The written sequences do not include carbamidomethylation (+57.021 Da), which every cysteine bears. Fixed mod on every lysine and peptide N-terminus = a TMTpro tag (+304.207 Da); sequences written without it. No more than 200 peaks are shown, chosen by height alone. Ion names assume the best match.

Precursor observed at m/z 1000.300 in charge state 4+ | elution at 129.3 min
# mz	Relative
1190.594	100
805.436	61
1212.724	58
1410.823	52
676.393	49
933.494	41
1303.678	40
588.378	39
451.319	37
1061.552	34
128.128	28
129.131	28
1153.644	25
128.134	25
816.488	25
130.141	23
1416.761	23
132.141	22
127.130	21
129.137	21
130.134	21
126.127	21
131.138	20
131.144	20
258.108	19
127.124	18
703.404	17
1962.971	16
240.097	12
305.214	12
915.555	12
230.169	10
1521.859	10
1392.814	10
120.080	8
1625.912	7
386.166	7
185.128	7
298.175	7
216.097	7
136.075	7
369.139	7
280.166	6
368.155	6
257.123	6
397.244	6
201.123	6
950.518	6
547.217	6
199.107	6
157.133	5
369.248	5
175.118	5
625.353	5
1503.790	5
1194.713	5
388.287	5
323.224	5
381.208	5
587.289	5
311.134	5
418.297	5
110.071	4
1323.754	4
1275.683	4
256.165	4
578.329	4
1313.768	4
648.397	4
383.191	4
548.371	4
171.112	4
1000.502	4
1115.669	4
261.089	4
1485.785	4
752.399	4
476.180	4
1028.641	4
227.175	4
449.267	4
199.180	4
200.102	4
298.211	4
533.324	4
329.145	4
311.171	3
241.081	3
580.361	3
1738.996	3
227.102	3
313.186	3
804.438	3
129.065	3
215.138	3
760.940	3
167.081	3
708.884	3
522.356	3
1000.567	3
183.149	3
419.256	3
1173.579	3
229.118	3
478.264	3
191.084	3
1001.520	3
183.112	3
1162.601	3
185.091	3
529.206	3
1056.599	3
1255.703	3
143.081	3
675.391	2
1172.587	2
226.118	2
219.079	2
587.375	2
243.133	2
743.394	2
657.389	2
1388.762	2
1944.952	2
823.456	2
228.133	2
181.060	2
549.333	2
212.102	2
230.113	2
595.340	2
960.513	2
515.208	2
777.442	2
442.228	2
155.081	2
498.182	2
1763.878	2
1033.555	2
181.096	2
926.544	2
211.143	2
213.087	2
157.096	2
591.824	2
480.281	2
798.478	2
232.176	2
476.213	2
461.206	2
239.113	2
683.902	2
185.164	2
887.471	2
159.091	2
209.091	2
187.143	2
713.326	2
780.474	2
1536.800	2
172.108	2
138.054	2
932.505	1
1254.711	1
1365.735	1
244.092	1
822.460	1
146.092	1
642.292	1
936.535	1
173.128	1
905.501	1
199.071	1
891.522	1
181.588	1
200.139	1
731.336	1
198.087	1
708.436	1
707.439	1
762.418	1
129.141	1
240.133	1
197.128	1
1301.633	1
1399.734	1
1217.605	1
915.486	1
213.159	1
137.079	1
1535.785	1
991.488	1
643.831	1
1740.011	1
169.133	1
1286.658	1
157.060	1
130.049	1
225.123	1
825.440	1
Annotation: [(451.32, "y1"), (588.38, "y2"), (703.40, "y3"), (816.49, "y4"), (915.56, "y5"), (1028.64, "y6"), (1115.67, "y7"), (1212.72, "y8"), (1313.77, "y9"), (657.39, "y9²⁺"), (1410.82, "y10"), (1625.91, "y12"), (1739.00, "y13"), (926.54, "y14²⁺"), (449.27, "b2"), (676.39, "b4"), (805.44, "b5"), (933.49, "b6"), (1061.55, "b7"), (1190.59, "b8"), (1303.68, "b9"), (1416.76, "b10"), (1503.79, "b11"), (1763.88, "b13"), (1962.97, "b15"), (798.48, "y4-H2O"), (1194.71, "y8-H2O"), (1392.81, "y10-H2O"), (1521.86, "y11-NH3"), (760.94, "y11-H2O²⁺"), (915.49, "b6-H2O"), (1172.59, "b8-H2O"), (1286.66, "b9-NH3"), (1399.73, "b10-NH3"), (1485.79, "b11-H2O"), (1944.95, "b15-H2O"), (549.33, "a3"), (648.40, "a4"), (777.44, "a5"), (905.50, "a6"), (1033.56, "a7"), (1162.60, "a8"), (1275.68, "a9"), (1388.76, "a10"), (157.10, "int(PS-CO)"), (157.13, "int(AL-CO)"), (167.08, "int(PS-H2O)"), (171.11, "int(PT-CO)"), (172.11, "int(QA-CO)"), (173.13, "int(IS-CO)"), (181.10, "int(PT-H2O)"), (183.11, "int(IS-H2O)"), (185.09, "int(PS)"), (185.13, "int(AL)"), (185.16, "int(LV-CO)"), (191.08, "int(SM-CO)"), (198.09, "int(SQ-H2O)"), (199.11, "int(PT)"), (199.18, "int(LI-CO)"), (200.10, "int(QA)"), (200.14, "int(QV-CO)"), (201.12, "int(IS)"), (213.16, "int(LV)"), (215.14, "int(EL-CO)"), (216.10, "int(SQ)"), (219.08, "int(SM)"), (225.12, "int(EL-H2O)"), (226.12, "int(QP)"), (227.18, "int(LI)"), (228.13, "int(QV)"), (229.12, "int(VE)"), (230.11, "int(EQ-CO)"), (240.10, "int(EQ-H2O)"), (243.13, "int(EL)"), (256.17, "int(ALA)"), (257.12, "int(QQ)"), (258.11, "int(EQ)"), (261.09, "int(ME)"), (280.17, "int(PSL-H2O)"), (298.18, "int(PSL)"), (298.21, "int(LAI)"), (311.13, "int(EQA-H2O)"), (313.19, "int(QAL)"), (329.15, "int(EQA)"), (368.16, "int(EQQ-H2O)"), (369.25, "int(ALAI)"), (383.19, "int(PTPS)"), (386.17, "int(EQQ)"), (397.24, "int(PSLV)"), (442.23, "int(EQAL)"), (461.21, "int(ISME)"), (476.18, "int(SMEQ)"), (515.21, "int(EQQE)"), (595.34, "int(PTPSLV)"), (625.35, "int(PSLVLD)"), (110.07, "Imm-H"), (305.21, "cleaved tag"), (126.13, "tag reporter"), (127.12, "tag reporter"), (127.13, "tag reporter"), (128.13, "tag reporter"), (128.13, "tag reporter"), (129.13, "tag reporter"), (129.14, "tag reporter"), (129.14, "tag reporter"), (130.13, "tag reporter"), (130.14, "tag reporter"), (131.14, "tag reporter"), (131.14, "tag reporter"), (132.14, "tag reporter"), (1740.01, "y13 M+1")]
Proposed peptide: GSQVEQQELISMEQALAILSQPTPSLVLDHK
Estimated probability: 0.99
PTMs: only the fixed ones; Elemental formula: C163[13C]14H295N41[15N]4O56S; Calculated mass: 3997.1691 Da; Bonds covered: 24 of 30; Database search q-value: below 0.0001; Source protein: ATPase family AAA domain-containing protein 2 (Atad2, Q8CDM1); Neutral mass: 3997.171 Da

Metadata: The specimen is from Mus musculus. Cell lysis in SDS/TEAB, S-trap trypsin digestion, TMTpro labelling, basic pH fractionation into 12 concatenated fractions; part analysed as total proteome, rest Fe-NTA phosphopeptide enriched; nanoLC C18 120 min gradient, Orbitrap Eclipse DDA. Sample conditions: material: chondrocytes; extract: total protein (unenriched); fraction: 09. The digesting enzyme was trypsin.